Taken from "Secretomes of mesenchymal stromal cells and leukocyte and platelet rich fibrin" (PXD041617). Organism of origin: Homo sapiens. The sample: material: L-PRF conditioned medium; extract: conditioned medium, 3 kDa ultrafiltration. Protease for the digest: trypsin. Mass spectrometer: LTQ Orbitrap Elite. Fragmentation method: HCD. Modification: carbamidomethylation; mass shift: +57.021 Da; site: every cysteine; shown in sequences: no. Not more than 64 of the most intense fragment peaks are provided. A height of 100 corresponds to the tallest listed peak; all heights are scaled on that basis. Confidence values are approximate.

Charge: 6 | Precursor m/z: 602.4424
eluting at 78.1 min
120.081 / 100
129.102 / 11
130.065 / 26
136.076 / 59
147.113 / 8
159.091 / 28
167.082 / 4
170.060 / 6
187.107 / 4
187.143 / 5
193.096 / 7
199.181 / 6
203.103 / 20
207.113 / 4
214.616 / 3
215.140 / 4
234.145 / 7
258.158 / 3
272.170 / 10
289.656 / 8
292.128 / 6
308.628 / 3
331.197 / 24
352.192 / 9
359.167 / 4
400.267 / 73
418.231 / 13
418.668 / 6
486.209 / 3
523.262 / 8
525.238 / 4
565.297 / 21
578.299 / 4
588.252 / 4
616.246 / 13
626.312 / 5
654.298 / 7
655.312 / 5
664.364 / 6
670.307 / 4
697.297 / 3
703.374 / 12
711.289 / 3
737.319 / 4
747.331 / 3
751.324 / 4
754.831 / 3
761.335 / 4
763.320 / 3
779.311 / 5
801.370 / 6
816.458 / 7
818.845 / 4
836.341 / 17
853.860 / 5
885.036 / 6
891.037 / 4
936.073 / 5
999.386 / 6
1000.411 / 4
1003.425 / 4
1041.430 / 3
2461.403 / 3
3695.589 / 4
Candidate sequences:
1) DRSPCYGYQWVSEEHEEAHHTAYLVFSPSK (fairly high, 90%)
Elemental formula: C161H225N43O51S
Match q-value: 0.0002
Protein: Alpha-2-macroglobulin (A2M, P01023)
Measured neutral mass: 3608.611 Da
Order taken from the database: D1-S3, P4-C5, Q9-L24
Annotated peaks:
* 120.081 = Imm-F
* 129.102 = y_1-H2O
* 136.076 = Imm-Y
* 147.113 = y_1
* 159.091 = Imm-W
* 187.107 = VS internal
* 234.145 = y_2
* 292.128 = YQ internal
* 308.628 = b_5²⁺
* 331.197 = y_3
* 359.167 = b_3
* 418.231 = y_4
* 418.668 = b_7²⁺
* 565.297 = y_5
* 588.252 = a_5
* 616.246 = b_5
* 664.364 = y_6
* 779.311 = b_6
* 836.341 = b_7
* 999.386 = b_8